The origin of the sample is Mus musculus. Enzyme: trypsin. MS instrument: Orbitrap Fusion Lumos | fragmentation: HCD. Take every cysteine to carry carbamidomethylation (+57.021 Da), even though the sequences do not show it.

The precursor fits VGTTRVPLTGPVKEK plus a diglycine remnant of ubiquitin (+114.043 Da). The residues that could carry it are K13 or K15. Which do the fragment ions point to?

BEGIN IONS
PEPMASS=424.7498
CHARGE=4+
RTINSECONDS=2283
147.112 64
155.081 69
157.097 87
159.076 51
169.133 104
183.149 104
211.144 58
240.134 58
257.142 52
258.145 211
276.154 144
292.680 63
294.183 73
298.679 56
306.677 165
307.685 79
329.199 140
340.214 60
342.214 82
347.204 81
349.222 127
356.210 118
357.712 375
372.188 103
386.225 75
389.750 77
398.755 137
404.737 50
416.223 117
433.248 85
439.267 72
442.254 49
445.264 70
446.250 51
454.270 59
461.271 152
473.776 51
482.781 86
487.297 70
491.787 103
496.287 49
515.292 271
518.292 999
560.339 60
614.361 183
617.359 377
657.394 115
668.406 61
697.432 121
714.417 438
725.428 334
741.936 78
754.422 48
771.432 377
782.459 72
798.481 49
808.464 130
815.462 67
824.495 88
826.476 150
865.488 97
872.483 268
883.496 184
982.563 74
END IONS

Judged by y1+ at 147.112 and y2+ at 276.154, the fit is to K13 and not to K15. Modification site K13, peptide VGTTRVPLTGPVK(gg)EK.

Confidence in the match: confident
Assignments:
* 147.112 = y1+ +K
* 276.154 = y2+ +E
* 518.292 = y3+ +K(gg)
* 617.359 = y4+ +V
* 714.417 = y5+ +P
* 357.712 = y5++
* 771.432 = y6+ +G
* 386.225 = y6++
* 872.483 = y7+ +T
* 329.199 = y8+++ +L
* 157.097 = b2+ +VG
* 258.145 = b3+ +T
* 515.292 = b5+ +TR
* 614.361 = b6+ +V
* 307.685 = b6++
* 356.210 = b7++ +P
* 824.495 = b8+ +L
* 982.563 = b10+ +TG
* 491.787 = b10++
* 240.134 = b3-H2O+
* 298.679 = b6-H2O++
* 347.204 = b7-H2O++
* 454.270 = b9-H2O++
* 482.781 = b10-H2O++
* 487.297 = a5+
* 155.081 = int. GP
* 159.076 = int. GT
* 183.149 = int. PL-CO
* 211.144 = int. PL
* 342.214 = int. VK(gg)
* 372.188 = int. K(gg)E
* 416.223 = int. GTTR
* 439.267 = int. PVK(gg)
* 496.287 = int. GPVK(gg)